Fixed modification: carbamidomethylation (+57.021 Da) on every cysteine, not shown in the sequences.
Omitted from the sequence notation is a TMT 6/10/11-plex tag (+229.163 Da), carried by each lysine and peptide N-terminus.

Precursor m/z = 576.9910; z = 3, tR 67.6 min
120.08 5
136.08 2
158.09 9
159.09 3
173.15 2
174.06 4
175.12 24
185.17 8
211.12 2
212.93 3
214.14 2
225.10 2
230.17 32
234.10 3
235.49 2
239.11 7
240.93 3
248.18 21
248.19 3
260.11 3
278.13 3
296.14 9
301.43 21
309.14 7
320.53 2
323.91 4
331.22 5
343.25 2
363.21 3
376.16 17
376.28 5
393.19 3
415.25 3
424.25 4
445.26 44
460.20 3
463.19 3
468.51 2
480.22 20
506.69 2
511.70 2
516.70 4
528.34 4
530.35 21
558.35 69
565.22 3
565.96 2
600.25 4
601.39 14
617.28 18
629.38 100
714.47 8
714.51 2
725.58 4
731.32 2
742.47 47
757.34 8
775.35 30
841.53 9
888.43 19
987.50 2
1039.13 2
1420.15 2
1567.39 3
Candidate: TNLALVIGTHSW(+31.99)R [0.90]
PTMs: dioxidation on W12
Monoisotopic mass: 1727.9522 Da
Share of listed intensity explained: 78%
Backbone bonds with an ion: 11 of 12
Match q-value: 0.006
Observed mass: 1727.951 Da
Stretches of unproven order: G8-T9
Peak labels: 158.09: y1-NH3 | 159.09: Imm-W | 175.12: y1 | 211.12: int TH-CO | 225.10: int HS | 230.17: cleaved tag | 239.11: int TH | 278.13: int GTH-H2O | 296.14: int GTH | 309.14: y4²⁺ | 331.22: b1 | 376.16: y2-NH3 | 393.19: y2 | 445.26: b2 | 463.19: y3-NH3 | 480.22: y3 | 530.35: a3 | 558.35: b3 | 600.25: y4-NH3 | 601.39: a4 | 617.28: y4 | 629.38: b4 | 714.47: a5 | 742.47: b5 | 757.34: y6-H2O | 775.35: y6 | 841.53: b6 | 888.43: y7 | 987.50: y8

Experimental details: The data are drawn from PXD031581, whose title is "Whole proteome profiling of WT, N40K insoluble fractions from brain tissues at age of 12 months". The material is from Mus musculus. Sample details: run type: fraction series; material: hippocampus; time: 12 months of age; extract: RIPA-insoluble fraction (8 M urea, 2% SDS); tmt mix: wild type and N40K transgenic; fraction: 34. Enzyme used for proteolysis: trypsin. For these measurements the instrument was Q Exactive HF and fragmentation was done by HCD.